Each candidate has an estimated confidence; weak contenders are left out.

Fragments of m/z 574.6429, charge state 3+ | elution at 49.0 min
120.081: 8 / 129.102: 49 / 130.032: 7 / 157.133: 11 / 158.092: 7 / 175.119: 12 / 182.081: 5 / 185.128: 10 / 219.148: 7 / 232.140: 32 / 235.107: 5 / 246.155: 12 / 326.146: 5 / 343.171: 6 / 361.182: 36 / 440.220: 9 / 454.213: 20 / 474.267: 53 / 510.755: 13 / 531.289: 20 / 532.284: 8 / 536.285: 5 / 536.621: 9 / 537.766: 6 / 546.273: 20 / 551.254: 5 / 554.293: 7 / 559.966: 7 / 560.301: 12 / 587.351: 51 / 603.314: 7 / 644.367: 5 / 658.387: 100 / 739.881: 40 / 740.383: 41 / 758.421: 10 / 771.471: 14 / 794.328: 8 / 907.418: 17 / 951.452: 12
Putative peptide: LKGNTGENLLALLEGR and an aluminium ion in place of three protons (+23.958 Da), position not fixed by the fragments
ID confidence: weak
Precursor neutral mass: 1720.907 Da
Peak identities:
157.133	int LA-CO
158.092	y1-NH3
175.119	y1
185.128	int LA
232.140	y2
343.171	y3-H2O
361.182	y3
474.267	y4
554.293	b6-NH3
587.351	y5
658.387	y6
771.471	y7
951.452	b9

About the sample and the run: Experimental condition: method: data-dependent acquisition. Proteolytic enzyme: trypsin. Peptide fragmentation: HCD.